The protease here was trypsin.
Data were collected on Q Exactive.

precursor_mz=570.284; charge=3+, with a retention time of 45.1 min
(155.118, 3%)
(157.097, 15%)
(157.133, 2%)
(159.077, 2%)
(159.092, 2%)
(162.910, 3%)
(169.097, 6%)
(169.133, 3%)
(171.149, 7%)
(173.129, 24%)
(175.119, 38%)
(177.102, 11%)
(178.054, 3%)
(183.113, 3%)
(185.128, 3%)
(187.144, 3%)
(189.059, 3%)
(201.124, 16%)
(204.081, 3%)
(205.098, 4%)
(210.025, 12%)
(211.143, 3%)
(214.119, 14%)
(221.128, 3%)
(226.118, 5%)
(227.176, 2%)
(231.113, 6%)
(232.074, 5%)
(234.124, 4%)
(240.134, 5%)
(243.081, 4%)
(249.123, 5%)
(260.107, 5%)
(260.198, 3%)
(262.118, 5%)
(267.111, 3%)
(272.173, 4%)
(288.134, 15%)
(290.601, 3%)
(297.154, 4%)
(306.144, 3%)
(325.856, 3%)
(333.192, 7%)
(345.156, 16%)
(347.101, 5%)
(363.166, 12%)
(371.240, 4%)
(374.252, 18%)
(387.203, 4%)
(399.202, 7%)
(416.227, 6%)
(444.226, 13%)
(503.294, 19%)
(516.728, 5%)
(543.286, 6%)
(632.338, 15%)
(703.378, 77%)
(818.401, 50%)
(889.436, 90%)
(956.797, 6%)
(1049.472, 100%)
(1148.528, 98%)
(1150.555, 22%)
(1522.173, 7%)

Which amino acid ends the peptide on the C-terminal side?
Arginine, R.

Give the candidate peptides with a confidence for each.
1. VGGFTVVC[Carbamidomethyl]ADAEEAKR, probability 0.99

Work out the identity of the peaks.
175.119: y1 +R
374.252: y3 +AK
503.294: y4 +E
632.338: y5 +E
703.378: y6 +A
818.401: y7 +D
889.436: y8 +A
1049.472: y9 +C[Carbamidomethyl]
1148.528: y10 +V
157.097: b2 +VG
214.119: b3 +G
516.728: y9-NH3++
444.226: b5-H2O
173.129: int(TV-CO)
177.102: int(GF-CO)
183.113: int(TV-H2O)
201.124: int(TV)
204.081: int(C[Carbamidomethyl]A-CO)
205.098: int(GF)
221.128: int(FT-CO)
231.113: int(FT-H2O)
232.074: int(C[Carbamidomethyl]A)
249.123: int(FT)
260.107: int(VC[Carbamidomethyl])
262.118: int(GGF)
288.134: int(GFT-H2O)
306.144: int(GFT)
347.101: int(C[Carbamidomethyl]AD)
363.166: int(GGFT)

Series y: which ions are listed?
y1, y3, y4, y5, y6, y7, y8, y9 and y10.

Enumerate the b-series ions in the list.
b2 and b3.

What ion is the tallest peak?
The peak at m/z 1049.472 is assigned to y9, which represents the last 9 residues (CADAEEAKR), charge 1+.